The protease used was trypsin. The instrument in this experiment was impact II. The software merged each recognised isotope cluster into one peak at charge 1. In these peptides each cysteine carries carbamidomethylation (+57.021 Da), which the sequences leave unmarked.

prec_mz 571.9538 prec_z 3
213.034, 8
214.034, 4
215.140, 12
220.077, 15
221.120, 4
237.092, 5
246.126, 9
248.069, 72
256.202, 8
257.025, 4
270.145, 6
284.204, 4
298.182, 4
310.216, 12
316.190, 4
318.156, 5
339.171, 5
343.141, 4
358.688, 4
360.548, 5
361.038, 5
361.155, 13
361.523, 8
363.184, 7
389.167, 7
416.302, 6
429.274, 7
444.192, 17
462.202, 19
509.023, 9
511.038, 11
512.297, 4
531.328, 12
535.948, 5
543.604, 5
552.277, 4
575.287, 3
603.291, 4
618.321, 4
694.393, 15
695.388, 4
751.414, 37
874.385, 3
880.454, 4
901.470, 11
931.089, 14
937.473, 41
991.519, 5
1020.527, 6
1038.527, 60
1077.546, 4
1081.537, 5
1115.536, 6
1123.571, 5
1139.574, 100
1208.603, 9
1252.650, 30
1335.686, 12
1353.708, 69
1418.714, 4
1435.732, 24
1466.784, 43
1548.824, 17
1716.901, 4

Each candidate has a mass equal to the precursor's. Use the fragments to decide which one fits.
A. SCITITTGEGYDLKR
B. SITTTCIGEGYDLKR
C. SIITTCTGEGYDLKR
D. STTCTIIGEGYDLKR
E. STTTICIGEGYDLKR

Best fit: A

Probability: 99%
Assignments: 416.302 y3 | 531.328 y4 | 694.393 y5 | 751.414 y6 | 880.454 y7 | 937.473 y8 | 1038.527 y9 | 1139.574 y10 | 1252.650 y11 | 1353.708 y12 | 1466.784 y13 | 248.069 b2 | 361.155 b3 | 462.202 b4 | 575.287 b5 | 1020.527 y9-H2O | 618.321 y11-NH3^2 | 1335.686 y12-H2O | 343.141 b3-H2O | 444.192 b4-H2O | 220.077 a2 | 215.140 int IT | 316.190 int TIT | 389.167 int TTGE | 429.274 int ITIT